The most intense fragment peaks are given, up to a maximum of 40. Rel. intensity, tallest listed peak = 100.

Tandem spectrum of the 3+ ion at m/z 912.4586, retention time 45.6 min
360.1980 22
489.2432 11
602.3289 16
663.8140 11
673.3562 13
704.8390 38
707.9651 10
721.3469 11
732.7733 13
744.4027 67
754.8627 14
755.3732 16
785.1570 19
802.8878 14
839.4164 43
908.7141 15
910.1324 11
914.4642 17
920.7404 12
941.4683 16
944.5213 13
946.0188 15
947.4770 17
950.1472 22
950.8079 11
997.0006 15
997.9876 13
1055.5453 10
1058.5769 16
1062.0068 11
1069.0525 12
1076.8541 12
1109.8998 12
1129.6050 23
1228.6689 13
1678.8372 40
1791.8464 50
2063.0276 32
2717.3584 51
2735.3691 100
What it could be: {"AIFSAHC(+57.02)HNDLGLAVANSIAAIEGGAR": "90%"}
Modifications: carbamidomethylation on C7; Elemental formula: C117H187N37O37S; Theoretical neutral mass: 2734.3609 Da; Error: -2.5 ppm; Bonds covered: 9 of 26; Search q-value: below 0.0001; Protein's organism: Caulobacter vibrioides; Measured neutral mass: 2734.354 Da; Order not shown by the fragments: A1-A14, S18-I19, G24-R27
Peak annotations: 360.1980 y(4); 489.2432 y(5); 602.3289 y(6); 744.4027 y(8); 839.4164 b(16)++; 944.5213 y(10); 1058.5769 y(11); 1129.6050 y(12); 1228.6689 y(13); 1791.8464 b(17); 2063.0276 b(20); 2735.3691 precursor

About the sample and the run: The sample originates from Caulobacter vibrioides NA1000. Experimental condition: strain: NA1000; material: whole cells. The peptides result from digestion with trypsin. Which instrument? timsTOF Pro.